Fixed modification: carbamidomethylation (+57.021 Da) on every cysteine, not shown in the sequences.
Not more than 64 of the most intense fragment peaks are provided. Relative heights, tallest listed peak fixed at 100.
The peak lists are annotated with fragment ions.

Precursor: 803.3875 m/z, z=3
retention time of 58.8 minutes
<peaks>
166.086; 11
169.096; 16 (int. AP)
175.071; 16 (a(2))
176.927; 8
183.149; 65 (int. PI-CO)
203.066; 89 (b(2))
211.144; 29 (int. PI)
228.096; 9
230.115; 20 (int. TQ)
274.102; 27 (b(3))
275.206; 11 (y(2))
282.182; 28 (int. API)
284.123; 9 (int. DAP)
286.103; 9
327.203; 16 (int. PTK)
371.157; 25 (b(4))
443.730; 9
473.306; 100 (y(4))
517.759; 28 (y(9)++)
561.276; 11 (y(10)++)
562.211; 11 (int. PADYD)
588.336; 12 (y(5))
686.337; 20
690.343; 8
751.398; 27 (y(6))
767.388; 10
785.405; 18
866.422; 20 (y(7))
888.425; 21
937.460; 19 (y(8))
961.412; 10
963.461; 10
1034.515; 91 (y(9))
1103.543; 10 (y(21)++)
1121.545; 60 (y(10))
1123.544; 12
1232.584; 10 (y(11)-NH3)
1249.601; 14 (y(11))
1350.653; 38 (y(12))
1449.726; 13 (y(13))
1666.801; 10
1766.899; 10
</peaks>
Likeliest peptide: SDAPIATSSEVTQSPADYDPTKK (very strong)
Modifications: none
Formula: C102H162N26O41
Monoisotopic mass: 2407.1391 Da
Matched intensity: 82%
Species: Cupriavidus metallidurans
Measured neutral mass: 2407.141 Da

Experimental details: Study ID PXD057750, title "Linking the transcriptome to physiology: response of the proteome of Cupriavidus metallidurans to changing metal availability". Species sampled: Cupriavidus metallidurans CH34. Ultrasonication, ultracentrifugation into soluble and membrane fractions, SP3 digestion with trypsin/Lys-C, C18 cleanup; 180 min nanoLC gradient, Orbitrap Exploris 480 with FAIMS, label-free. Sample details: medium: Tris-buffered mineral salt medium with sodium gluconate. Peptides were generated by digestion with trypsin. MS instrument: Orbitrap Exploris 480 | fragmentation: HCD.